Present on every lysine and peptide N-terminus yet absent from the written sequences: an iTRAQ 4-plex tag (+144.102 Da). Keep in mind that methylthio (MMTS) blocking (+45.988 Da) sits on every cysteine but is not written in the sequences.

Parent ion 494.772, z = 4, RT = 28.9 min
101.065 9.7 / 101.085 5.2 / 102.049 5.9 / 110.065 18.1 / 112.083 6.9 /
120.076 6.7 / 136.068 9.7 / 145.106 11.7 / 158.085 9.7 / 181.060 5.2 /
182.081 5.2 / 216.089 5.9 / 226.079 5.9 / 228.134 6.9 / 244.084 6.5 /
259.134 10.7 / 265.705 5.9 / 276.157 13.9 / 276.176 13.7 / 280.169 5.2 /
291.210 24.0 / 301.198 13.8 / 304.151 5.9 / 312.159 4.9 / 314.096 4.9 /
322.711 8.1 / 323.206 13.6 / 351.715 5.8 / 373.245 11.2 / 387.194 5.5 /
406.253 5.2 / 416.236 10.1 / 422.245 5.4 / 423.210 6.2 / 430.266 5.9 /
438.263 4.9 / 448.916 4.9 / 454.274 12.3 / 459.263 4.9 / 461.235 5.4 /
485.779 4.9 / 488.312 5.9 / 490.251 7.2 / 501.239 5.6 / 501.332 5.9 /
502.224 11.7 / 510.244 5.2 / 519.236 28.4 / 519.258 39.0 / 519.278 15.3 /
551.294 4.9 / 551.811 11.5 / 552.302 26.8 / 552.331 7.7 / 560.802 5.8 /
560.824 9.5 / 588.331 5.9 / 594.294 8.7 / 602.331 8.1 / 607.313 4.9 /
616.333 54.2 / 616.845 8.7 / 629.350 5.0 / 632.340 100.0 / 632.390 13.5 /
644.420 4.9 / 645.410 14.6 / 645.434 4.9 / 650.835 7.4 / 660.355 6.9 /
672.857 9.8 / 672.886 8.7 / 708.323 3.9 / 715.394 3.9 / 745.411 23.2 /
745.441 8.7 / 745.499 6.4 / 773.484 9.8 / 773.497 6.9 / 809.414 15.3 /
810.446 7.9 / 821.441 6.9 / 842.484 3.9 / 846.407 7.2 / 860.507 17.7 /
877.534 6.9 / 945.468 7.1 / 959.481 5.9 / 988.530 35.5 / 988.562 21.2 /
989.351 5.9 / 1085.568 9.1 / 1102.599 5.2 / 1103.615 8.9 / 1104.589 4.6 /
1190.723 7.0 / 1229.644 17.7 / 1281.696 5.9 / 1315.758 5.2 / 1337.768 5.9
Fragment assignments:
519.258,y4
632.340,y5
745.411,y6
645.410,b3
323.206,b3^2+
773.484,b5
860.507,b6
988.562,b7
1103.615,b8
552.302,b8^2+
616.333,b9^2+
387.194,y3-H2O
501.239,y4-H2O
502.224,y4-NH3
842.484,b6-H2O
422.245,b6-NH3^2+
485.779,b7-H2O^2+
1085.568,b8-H2O
607.313,b9-H2O^2+
Top candidate: LKDGASQDQILNETR
Probability correct: 0.99
Calculated mass: 1975.0578 Da; Bond coverage: 8 of 14; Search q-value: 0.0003

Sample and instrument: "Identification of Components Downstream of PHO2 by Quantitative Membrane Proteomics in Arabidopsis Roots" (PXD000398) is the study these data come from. The specimen is from Arabidopsis thaliana. Sample conditions: material: root; fraction: SCX fraction 48. The proteins were cleaved with trypsin. Instrument = TripleTOF 5600.